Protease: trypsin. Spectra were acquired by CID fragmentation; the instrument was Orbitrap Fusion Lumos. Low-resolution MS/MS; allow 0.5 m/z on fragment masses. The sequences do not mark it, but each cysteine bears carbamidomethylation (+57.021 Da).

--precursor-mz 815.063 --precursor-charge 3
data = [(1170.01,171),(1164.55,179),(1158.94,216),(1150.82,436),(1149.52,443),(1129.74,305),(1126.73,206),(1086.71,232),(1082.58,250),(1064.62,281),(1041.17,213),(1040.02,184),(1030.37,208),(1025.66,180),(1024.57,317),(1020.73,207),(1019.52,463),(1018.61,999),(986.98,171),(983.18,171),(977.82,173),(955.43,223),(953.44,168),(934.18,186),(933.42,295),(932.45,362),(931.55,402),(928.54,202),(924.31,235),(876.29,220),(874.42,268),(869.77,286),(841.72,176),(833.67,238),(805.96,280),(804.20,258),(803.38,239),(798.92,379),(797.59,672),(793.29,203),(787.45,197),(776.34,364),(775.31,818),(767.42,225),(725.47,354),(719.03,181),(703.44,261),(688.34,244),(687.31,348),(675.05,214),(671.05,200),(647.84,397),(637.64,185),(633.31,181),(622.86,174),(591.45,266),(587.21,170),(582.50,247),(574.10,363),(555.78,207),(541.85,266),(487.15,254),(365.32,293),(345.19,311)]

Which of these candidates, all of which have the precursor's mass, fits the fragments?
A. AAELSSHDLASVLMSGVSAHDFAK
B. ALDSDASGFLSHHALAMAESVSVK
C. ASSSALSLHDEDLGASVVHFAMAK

Answer A: AAELSSHDLASVLMSGVSAHDFAK.

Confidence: 90%
Fragment ions:
y3	365.32
y7	775.31
y9	931.55
y10	1018.61
y11	1149.52
y19++	986.98
y20++	1030.37
y20+++	687.31
y21++	1086.71
y22++	1150.82
b9	924.31
b11	1082.58
b11++	541.85
b12++	591.45
b13++	647.84
b21++	1040.02
b8-H2O	793.29
b11-H2O	1064.62
b12-H2O++	582.50
y8 or y17++	874.42
y7 13C	776.34
y10 13C	1019.52